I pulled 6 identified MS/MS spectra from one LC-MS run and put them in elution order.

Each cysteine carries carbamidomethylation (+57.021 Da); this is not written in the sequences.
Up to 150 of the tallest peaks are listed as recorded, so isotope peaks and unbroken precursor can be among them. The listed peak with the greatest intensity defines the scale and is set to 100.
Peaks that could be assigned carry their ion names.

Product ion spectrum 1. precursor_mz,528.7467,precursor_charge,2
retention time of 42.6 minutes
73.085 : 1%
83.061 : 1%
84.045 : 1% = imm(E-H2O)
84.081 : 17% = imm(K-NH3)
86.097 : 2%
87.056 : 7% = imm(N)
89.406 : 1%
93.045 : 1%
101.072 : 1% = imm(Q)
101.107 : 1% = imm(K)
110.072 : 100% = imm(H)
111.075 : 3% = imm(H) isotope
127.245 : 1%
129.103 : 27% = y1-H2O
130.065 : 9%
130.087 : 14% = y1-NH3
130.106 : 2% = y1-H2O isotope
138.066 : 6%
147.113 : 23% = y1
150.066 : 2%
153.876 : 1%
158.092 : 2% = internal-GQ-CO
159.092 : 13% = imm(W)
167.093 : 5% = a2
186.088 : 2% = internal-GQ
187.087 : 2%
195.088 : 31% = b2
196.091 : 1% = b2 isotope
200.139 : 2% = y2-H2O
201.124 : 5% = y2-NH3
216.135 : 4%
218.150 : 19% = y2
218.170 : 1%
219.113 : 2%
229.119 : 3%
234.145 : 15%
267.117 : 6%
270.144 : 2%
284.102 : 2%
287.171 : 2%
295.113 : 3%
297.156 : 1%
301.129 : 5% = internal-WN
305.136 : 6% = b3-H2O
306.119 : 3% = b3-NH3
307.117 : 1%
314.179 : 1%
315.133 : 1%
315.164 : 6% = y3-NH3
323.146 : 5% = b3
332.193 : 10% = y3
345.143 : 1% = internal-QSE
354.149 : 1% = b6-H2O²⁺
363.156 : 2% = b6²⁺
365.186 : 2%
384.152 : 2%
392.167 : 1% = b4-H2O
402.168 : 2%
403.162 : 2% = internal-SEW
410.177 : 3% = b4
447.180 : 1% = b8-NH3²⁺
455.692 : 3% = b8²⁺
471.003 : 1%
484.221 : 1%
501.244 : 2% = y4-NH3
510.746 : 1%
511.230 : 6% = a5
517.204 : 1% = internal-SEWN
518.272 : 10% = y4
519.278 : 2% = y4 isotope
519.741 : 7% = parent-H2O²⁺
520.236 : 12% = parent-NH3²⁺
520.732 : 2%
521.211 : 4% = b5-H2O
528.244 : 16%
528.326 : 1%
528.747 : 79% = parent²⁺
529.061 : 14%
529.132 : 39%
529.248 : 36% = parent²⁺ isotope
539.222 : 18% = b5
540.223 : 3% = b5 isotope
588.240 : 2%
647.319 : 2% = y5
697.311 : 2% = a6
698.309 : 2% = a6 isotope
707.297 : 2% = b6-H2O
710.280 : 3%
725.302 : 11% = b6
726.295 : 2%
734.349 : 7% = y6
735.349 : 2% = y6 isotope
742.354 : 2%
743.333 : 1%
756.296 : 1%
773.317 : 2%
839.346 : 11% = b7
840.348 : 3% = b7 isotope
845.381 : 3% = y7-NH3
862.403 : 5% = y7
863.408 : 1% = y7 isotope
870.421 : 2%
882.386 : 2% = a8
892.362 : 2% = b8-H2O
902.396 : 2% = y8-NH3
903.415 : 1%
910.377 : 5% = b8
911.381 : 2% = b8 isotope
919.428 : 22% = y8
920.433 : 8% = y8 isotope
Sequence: HGQSEWNAK (confidence 0.99)
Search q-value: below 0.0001
Species: Staphylococcus aureus

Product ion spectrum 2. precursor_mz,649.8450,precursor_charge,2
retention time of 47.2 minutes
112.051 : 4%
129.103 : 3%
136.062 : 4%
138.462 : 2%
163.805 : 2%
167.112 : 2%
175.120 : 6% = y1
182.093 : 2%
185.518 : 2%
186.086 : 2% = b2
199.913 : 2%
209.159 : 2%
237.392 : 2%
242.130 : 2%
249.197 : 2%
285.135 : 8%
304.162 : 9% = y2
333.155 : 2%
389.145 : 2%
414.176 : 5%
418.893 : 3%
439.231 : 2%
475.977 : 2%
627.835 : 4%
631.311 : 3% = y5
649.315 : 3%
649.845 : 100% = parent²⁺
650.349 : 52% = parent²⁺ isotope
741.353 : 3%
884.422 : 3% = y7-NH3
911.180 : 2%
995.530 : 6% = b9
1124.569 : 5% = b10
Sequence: ANLVNRTPEER (confidence 0.90)
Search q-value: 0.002

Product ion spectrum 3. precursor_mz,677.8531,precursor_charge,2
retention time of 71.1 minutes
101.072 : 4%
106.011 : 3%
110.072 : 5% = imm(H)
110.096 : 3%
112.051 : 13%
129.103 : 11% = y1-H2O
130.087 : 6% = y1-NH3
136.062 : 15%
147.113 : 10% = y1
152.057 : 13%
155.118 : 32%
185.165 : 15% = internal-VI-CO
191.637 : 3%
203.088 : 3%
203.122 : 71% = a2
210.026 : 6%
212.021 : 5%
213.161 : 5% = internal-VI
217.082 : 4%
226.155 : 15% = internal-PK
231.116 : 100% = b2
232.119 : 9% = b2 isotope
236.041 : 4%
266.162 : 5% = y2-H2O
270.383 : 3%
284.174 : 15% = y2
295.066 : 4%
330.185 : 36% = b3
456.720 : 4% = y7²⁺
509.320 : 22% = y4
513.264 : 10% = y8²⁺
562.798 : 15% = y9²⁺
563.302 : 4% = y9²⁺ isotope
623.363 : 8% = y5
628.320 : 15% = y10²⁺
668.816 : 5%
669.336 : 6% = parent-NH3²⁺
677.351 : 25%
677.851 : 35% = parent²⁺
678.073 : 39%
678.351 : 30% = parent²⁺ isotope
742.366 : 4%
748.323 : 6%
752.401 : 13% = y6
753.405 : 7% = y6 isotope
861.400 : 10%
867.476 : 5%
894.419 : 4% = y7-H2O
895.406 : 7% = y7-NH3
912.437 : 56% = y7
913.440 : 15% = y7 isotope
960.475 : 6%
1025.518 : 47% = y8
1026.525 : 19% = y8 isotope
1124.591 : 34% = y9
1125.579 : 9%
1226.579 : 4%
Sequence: VMVICENPKHK (confidence 0.99)
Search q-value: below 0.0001
Species: Staphylococcus aureus

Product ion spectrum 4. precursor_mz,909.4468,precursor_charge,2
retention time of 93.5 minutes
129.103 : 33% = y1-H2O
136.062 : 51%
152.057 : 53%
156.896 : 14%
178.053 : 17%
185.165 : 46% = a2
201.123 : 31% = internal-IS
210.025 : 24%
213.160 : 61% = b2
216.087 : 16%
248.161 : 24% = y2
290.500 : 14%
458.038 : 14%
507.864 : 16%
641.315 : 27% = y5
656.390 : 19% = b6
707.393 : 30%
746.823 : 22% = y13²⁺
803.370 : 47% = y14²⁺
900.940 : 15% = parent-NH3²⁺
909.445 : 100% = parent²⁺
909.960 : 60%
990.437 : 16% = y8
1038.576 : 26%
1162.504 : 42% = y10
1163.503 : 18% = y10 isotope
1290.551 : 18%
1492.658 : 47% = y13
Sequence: IVISDKGDSFDYETTK (confidence 0.90)
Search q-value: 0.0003

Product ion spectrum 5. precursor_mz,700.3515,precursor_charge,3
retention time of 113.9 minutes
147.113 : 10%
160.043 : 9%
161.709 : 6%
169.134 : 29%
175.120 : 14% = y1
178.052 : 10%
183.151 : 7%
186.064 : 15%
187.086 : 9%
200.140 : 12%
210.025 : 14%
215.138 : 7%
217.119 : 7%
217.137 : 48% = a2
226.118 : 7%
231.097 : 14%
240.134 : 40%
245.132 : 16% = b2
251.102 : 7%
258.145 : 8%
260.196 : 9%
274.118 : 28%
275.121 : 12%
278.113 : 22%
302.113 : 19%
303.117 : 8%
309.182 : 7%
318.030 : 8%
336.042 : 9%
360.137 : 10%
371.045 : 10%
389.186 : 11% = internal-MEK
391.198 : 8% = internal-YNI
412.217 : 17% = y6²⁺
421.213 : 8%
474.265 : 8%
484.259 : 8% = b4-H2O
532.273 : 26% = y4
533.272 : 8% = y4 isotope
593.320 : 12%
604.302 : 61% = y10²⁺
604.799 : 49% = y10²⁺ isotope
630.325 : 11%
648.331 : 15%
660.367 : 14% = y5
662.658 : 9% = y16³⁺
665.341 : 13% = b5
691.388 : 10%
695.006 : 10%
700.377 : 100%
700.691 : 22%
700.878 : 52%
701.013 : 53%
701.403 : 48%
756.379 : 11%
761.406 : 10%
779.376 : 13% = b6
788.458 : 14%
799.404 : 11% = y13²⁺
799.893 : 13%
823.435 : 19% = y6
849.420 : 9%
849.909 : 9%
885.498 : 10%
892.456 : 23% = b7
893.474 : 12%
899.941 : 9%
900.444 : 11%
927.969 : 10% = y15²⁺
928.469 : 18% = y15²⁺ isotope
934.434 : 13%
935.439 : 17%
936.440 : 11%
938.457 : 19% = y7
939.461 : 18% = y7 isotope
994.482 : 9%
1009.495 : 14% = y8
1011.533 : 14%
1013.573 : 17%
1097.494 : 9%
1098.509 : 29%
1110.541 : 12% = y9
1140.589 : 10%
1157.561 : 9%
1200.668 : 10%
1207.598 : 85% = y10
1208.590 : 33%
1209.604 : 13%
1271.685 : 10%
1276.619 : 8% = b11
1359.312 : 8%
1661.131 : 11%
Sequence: IMEKYNIPTADYKEVER (confidence 0.99)
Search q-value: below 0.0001

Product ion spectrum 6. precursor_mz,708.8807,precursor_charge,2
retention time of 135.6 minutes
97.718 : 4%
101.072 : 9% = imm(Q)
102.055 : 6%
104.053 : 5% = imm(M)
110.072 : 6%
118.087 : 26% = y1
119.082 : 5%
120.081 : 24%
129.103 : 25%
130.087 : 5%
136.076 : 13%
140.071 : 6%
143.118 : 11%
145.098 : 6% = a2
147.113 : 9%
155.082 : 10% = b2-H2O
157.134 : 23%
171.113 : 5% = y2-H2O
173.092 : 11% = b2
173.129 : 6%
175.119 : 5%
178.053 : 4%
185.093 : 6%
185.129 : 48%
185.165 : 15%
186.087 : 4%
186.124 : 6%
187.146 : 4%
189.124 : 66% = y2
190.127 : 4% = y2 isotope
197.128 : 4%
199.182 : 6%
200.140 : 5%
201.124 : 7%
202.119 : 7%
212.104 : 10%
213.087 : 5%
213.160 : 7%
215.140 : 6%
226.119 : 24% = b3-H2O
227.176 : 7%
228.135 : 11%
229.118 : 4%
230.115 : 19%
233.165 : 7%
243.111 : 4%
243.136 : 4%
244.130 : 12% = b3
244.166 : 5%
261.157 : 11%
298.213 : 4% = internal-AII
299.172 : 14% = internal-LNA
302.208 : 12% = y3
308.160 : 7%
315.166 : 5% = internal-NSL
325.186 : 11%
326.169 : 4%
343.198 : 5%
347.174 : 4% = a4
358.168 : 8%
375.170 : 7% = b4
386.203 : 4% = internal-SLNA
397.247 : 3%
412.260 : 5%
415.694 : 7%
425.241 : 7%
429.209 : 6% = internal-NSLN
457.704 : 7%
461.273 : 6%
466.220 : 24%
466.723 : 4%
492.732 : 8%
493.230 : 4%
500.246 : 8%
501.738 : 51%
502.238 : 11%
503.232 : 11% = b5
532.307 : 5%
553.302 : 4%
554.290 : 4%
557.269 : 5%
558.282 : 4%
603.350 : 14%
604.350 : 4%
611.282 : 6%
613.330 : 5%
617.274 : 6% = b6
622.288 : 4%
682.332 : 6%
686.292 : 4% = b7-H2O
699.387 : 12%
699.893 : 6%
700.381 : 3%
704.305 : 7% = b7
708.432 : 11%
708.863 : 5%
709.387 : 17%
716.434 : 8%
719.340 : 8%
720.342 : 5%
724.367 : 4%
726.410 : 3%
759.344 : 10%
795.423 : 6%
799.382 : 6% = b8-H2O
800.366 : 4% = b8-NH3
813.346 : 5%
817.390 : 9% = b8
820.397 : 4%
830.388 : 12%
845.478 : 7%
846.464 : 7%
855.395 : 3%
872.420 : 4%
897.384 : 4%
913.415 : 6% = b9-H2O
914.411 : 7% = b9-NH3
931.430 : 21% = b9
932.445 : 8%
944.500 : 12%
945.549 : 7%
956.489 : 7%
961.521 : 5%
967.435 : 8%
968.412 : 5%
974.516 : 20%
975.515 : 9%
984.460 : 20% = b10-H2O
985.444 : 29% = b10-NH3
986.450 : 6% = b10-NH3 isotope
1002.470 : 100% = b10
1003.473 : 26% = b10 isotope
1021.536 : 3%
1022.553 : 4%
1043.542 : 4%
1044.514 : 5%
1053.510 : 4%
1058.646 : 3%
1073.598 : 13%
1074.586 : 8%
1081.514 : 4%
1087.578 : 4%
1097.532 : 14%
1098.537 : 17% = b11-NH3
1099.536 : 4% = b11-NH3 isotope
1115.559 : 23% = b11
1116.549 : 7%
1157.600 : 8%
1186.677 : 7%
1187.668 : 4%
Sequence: ATAMQNSLNAIIAV (confidence 0.99)
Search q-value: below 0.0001
Species: Staphylococcus aureus

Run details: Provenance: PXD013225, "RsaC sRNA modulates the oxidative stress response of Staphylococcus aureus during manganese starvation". The sample was sourced from Staphylococcus aureus. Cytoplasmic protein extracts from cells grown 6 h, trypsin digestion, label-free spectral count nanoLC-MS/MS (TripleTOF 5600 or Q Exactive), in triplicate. Conditions of this sample: material: cytoplasmic proteins; method: label-free nanoLC-MS/MS. Peptides were produced with trypsin as the protease.